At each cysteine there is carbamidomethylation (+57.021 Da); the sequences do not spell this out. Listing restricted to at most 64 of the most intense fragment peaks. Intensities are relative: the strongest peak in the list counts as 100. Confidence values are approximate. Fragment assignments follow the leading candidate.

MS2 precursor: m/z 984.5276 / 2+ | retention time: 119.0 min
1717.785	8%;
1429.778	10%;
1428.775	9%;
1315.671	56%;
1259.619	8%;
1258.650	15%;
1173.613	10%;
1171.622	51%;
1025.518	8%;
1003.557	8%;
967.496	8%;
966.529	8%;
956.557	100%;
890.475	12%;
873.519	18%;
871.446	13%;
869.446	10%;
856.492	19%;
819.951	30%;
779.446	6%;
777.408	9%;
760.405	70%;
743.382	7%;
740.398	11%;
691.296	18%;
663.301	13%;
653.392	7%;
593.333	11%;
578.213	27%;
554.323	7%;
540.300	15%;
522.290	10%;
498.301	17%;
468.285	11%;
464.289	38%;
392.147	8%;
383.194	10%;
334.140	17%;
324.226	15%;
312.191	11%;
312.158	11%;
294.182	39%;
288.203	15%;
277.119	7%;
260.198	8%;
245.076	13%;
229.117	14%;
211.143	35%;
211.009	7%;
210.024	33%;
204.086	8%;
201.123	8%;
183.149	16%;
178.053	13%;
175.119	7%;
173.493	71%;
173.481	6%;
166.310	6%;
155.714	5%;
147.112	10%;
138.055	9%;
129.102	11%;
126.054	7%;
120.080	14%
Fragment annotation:
| m/z | ion |
|---|---|
| 129.102 | y1-H2O |
| 147.112 | y1 |
| 201.123 | a2 |
| 229.117 | b2 |
| 260.198 | y2 |
| 294.182 | int. TPL-H2O |
| 312.158 | b3-H2O |
| 312.191 | int. TPL |
| 324.226 | int. PLI |
| 468.285 | int. PLIGS |
| 522.290 | b5-H2O |
| 540.300 | b5 |
| 653.392 | b6 |
| 743.382 | y7-NH3 |
| 760.405 | y7 |
| 819.951 | y16²⁺ |
| 871.446 | y8-NH3 |
| 1171.622 | y11 |
| 1258.650 | y12 |
| 1315.671 | y13 |
| 1428.775 | y14 |
| 1429.778 | y14 isotope |
Proposed peptide: EVTPLIGSPSVQPSCGVIK 99%
Modified residues: only the fixed ones
Elemental formula: C86H146N22O28S
Theoretical neutral mass: 1967.0398 Da
Matched intensity: 39%
From protein: Proline-serine-threonine phosphatase-interacting protein 1 (Pstpip1, A0A0R4J0P5)
Taxon: Mus musculus
Precursor neutral mass: 1967.041 Da
Order not fixed by the main ion series: E1-V2, P4-L5, P9-Q12, P13-V17

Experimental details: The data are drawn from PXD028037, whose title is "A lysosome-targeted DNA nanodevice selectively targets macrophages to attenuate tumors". Origin (species): Mus musculus. The protease used was trypsin. Precursors were fragmented using HCD; instrument: Orbitrap Fusion Lumos.